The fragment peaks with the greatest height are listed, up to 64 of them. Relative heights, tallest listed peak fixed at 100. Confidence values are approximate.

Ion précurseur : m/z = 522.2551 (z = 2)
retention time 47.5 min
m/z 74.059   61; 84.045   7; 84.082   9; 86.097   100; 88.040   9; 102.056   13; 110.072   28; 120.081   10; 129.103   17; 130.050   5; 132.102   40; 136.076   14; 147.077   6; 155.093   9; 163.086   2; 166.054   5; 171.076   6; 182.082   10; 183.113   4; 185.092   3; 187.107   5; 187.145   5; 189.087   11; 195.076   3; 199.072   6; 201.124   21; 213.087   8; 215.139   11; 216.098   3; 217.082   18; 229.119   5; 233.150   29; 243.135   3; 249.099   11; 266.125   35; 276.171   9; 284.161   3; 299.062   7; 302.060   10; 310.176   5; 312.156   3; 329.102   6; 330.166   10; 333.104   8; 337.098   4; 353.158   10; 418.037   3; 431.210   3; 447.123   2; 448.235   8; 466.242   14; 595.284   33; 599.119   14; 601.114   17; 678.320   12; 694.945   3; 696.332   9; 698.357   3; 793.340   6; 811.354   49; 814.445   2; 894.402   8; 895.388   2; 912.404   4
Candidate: HQSLETDTL (very strong, 99%)
Modifications: none | Formula: C43H70N12O18 | Precursor mass error: +2.4 ppm | Explained intensity: 64% | Protein match: Pleckstrin homology domain-containing family A member 4 (PLEKHA4, Q9H4M7) | Residues: 359-367 | Species: Homo sapiens | Residues whose order the peaks leave open: H1-Q2
Peaks accounted for:
m/z 74.059   61 none; 84.045   7 imm(E-H2O); 84.082   9 none; 86.097   100 imm(L/I); 88.040   9 imm(D); 102.056   13 imm(E); 110.072   28 imm(H); 120.081   10 none; 129.103   17 none; 130.050   5 none; 132.102   40 y1; 136.076   14 none; 147.077   6 none; 155.093   9 none; 163.086   2 none; 166.054   5 none; 171.076   6 none; 182.082   10 none; 183.113   4 int. SL-H2O; 185.092   3 none; 187.107   5 none; 187.145   5 none; 189.087   11 int. TD-CO; 195.076   3 none; 199.072   6 int. TD-H2O; 201.124   21 int. SL; 213.087   8 none; 215.139   11 y2-H2O; 216.098   3 int. QS; 217.082   18 int. TD; 229.119   5 none; 233.150   29 y2; 243.135   3 int. LE; 249.099   11 b2-NH3; 266.125   35 b2; 276.171   9 none; 284.161   3 none; 299.062   7 none; 302.060   10 none; 310.176   5 none; 312.156   3 none; 329.102   6 none; 330.166   10 y3-H2O; 333.104   8 none; 337.098   4 none; 353.158   10 b3; 418.037   3 none; 431.210   3 y4-H2O; 447.123   2 none; 448.235   8 b4-H2O; 466.242   14 b4; 595.284   33 b5; 599.119   14 none; 601.114   17 none; 678.320   12 b6-H2O; 694.945   3 none; 696.332   9 b6; 698.357   3 none; 793.340   6 none; 811.354   49 b7; 814.445   2 none; 894.402   8 b8-H2O; 895.388   2 b8-NH3; 912.404   4 b8

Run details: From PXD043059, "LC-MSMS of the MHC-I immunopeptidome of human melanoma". The biological source of the sample is Homo sapiens. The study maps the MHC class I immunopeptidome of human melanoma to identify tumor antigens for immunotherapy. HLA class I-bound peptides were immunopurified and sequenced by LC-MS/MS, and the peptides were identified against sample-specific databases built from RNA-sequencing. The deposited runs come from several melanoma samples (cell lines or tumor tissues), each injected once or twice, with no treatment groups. Experimental condition: extract: MHC class I immunoprecipitated peptides. The peptides under study were measured in the absence of a protease digestion step. Spectra from orbitrap.